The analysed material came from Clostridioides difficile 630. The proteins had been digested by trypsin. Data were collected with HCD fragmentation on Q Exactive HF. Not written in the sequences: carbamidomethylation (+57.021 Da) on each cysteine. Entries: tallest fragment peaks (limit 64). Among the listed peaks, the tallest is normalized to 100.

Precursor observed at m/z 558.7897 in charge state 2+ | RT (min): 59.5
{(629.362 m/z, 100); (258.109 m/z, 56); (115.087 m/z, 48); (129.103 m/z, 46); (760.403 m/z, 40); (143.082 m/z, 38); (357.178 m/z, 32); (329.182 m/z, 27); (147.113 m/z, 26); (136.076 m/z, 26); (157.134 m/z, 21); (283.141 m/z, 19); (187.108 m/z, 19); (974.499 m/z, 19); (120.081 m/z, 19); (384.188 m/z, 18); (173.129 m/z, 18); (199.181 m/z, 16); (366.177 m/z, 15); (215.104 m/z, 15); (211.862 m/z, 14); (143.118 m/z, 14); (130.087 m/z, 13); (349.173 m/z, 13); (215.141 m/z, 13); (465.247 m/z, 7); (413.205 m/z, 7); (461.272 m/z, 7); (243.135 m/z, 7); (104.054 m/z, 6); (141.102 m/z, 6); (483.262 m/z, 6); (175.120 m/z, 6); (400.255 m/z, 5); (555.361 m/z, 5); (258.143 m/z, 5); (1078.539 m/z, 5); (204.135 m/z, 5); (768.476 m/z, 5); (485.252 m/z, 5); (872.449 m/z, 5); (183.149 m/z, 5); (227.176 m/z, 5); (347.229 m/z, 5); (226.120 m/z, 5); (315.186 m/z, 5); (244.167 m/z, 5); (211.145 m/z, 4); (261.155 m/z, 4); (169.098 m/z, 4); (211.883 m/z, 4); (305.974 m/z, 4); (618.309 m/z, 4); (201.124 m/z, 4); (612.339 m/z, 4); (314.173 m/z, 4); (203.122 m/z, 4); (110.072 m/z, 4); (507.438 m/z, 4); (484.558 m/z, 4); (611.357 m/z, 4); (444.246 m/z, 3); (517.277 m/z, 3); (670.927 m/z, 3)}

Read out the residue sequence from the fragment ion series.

Neutral mass 1115.565 Da (precursor m/z 558.7897, 2+).

y ions, from the C-terminus, starting at water plus a proton (19.018):
y1 147.113: +128.095 = K
y3 347.229: +200.116 = possibly L/I + S, or T + V
y4 461.272: +114.043 = N
y6 629.362: +168.090 = possibly A + P
y7 760.403: +131.041 = M
y9 974.499: +214.096 = possibly D + V
Subtract the last y ion from the whole peptide (MH+): 142.07 = tentatively A + A

b series | from N-terminus | start H+ (1.007):
b? 143.082: +142.075 = tentatively A + A
b? 258.109: +115.027 = D
b? 357.178: +99.069 = V

Partial sequence: (142.075 Da)DVM(168.090 Da)N(200.116 Da)K.

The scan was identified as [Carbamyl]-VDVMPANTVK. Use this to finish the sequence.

Gap 142.075 -> [Carbamyl]-V (142.074)
Gap 168.090 -> PA (168.090)
Gap 200.116 -> TV (200.116)
Peptide mass: 1115.564 Da (calculated).

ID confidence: 0.90
Assignments: 147.113 (y1) | 347.229 (y3) | 461.272 (y4) | 629.362 (y6) | 315.186 (y6(2+)) | 760.403 (y7) | 974.499 (y9) | 143.082 (b1) | 258.109 (b2) | 357.178 (b3) | 129.103 (y1-H2O) | 130.087 (y1-NH3) | 444.246 (y4-NH3) | 258.143 (y5-NH3(2+)) | 611.357 (y6-H2O) | 612.339 (y6-NH3) | 115.087 (a1) | 329.182 (a3) | 141.102 (internal PA-CO) | 169.098 (internal PA) | 173.129 (internal TV-CO) | 187.108 (internal DV-CO) | 201.124 (internal TV) | 215.104 (internal DV) | 283.141 (internal PAN) | 384.188 (internal PANT) | 104.054 (imm(M))